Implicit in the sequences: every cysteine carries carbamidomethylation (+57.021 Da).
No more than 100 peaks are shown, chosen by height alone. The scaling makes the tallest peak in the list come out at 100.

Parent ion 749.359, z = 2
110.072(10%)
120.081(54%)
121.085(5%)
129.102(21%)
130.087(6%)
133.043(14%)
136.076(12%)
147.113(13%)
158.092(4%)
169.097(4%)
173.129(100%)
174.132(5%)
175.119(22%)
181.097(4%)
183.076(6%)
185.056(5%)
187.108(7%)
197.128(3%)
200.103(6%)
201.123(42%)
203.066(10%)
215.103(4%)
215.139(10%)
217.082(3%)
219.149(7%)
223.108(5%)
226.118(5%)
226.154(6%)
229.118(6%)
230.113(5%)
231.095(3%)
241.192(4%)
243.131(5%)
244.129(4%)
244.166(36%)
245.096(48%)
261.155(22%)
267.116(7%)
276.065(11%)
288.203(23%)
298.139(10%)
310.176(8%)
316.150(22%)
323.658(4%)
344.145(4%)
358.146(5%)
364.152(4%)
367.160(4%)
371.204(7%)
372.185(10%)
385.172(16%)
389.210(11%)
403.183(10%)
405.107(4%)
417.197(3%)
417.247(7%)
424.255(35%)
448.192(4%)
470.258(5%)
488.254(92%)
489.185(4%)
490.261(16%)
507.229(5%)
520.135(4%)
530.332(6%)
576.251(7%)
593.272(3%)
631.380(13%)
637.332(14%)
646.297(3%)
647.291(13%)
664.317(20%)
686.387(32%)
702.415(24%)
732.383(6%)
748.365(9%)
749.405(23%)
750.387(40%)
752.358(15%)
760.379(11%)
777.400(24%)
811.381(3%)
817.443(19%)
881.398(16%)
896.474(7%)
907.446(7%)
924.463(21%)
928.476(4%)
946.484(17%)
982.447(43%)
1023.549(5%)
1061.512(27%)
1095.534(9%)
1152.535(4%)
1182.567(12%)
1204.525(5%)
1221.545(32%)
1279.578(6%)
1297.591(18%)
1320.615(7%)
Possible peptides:
  SLDSLTEDFTQNK (near certain)
PTMs: none
Molecular formula: C63H100N16O26
Bond coverage: 11 of 12
Stretches of unproven order: S1-L2
Peaks accounted for: 173.129 (a2) | 120.081 (imm F) | 982.447 (y8) | 201.123 (b2) | 261.155 (y2) | 316.150 (b3) | 129.102 (y1-H2O) | 1297.591 (y11) | 881.398 (y7) | 385.172 (b4-H2O) | 490.261 (y4) | 752.358 (y6) | 637.332 (y5) | 147.113 (y1) | 1182.567 (y10) | 389.210 (y3) | 372.185 (y3-NH3) | 298.139 (b3-H2O) | 403.183 (b4) | 1095.534 (y9) | 371.204 (y3-H2O) | 1279.578 (y11-H2O) | 130.087 (y1-NH3) | 174.132 (a2 isotope) | 121.085 (imm F isotope) | 364.152 (internal-DFT) | 244.129 (y2-NH3) | 417.197 (internal-DSLT)

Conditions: The study's record names Spodoptera frugiperda and Trichoplusia ni. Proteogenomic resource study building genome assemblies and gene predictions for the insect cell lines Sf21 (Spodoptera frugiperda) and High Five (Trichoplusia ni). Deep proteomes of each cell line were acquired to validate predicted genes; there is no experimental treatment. Sample details: strain: Sf21; material: cells; extract: tryptic peptides, high pH reversed-phase prefractionated; method: MaxQuant Andromeda peak list, HCD FTMS. The protein sample was treated with trypsin for digestion. Multiply charged fragments may be listed at their singly charged m/z, since the data were charge-deconvoluted.